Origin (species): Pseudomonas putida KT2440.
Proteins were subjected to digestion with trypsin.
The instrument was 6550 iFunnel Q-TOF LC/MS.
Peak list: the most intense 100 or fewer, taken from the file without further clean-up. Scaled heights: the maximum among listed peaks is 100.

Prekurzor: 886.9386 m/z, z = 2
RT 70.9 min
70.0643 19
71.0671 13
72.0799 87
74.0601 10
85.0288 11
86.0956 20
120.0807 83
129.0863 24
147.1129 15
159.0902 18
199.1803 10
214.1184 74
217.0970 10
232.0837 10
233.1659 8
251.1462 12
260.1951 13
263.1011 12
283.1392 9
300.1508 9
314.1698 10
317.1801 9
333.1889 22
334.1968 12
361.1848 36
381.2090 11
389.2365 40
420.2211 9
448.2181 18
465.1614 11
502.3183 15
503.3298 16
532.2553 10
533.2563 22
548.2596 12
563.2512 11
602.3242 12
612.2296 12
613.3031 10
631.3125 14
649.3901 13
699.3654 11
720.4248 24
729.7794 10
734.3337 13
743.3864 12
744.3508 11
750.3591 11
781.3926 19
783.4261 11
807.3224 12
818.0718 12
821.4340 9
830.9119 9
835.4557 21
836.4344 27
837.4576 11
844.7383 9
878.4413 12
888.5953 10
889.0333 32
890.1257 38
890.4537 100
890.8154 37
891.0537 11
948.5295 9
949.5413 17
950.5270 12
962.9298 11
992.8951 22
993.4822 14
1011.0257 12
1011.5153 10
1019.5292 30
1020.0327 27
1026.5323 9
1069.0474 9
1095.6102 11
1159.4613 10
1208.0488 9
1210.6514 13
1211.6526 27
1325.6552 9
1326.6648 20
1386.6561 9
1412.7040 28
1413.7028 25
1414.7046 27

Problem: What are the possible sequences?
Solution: GGVFSDDFIDAFIELK
How sure: 99%

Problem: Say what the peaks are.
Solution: 72.0799 immonium V | 86.0956 immonium L/I | 120.0807 immonium F | 147.1129 y1 | 214.1184 b3 | 260.1951 y2 | 333.1889 a4 | 361.1848 b4 | 389.2365 y3 | 420.2211 a5 | 448.2181 b5 | 465.1614 internal-FSDD | 502.3183 y4 | 563.2512 b6 | 649.3901 y5 | 720.4248 y6 | 807.3224 b8-H2O | 835.4557 y7 | 878.4413 precursor-NH3(2+) | 948.5295 y8 | 1095.6102 y9 | 1210.6514 y10 | 1325.6552 y11 | 1412.7040 y12 | 1413.7028 y12+i | 1414.7046 y12+2i